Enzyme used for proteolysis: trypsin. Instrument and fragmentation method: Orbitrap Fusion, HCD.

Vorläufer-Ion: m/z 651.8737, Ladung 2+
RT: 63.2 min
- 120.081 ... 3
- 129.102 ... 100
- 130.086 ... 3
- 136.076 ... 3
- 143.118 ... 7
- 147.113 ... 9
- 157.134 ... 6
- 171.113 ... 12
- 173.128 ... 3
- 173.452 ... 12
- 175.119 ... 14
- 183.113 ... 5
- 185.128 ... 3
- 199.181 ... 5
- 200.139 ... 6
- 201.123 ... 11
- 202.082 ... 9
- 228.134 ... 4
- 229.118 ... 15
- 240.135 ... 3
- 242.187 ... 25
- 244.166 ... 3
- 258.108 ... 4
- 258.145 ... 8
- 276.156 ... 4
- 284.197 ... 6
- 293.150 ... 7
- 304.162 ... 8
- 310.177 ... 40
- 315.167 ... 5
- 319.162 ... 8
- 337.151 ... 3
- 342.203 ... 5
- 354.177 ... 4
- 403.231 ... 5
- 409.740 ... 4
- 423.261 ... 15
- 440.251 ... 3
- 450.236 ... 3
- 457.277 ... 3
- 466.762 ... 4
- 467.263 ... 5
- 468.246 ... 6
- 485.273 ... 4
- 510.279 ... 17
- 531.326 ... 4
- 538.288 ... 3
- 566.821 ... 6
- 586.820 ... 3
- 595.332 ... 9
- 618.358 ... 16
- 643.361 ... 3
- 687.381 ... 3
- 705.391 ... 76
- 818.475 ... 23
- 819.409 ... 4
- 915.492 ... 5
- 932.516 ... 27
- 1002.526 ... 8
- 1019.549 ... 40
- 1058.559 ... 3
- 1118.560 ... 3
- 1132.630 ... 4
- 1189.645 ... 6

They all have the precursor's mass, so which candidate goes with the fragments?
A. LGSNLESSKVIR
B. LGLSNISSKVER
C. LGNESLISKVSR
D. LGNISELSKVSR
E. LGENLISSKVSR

B = LGLSNISSKVER. Matched b and y ion counts: 10 for A, 19 for B, 6 for C, 9 for D and 6 for E.

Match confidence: very high, 99%
Matched peaks: 705.391 (y6) | 1019.549 (y9) | 932.516 (y8) | 818.475 (y7) | 510.279 (y9^2) | 618.358 (y5) | 229.118 (VE internal) | 175.119 (y1) | 171.113 (b2) | 201.123 (LS internal) | 595.332 (y11^2) | 202.082 (SN internal) | 1002.526 (y9-17) | 304.162 (y2) | 258.145 (GLS internal) | 143.118 (a2) | 468.246 (b5-17) | 200.139 (NI-28 internal) | 566.821 (y10^2) | 1189.645 (y11) | 284.197 (b3) | 403.231 (y3) | 315.167 (LSN internal) | 915.492 (y8-17) | 183.113 (LS-18 internal) | 467.263 (b5-18) | 531.326 (y4) | 485.273 (b5) | 466.762 (y8^2) | 228.134 (NI internal) | 409.740 (y7^2) | 1132.630 (y10) | 643.361 (p-17^2) | 240.135 (GLS-18 internal) | 457.277 (a5) | 173.128 (LS-28 internal) | 586.820 (y11-17^2) | 687.381 (y6-18)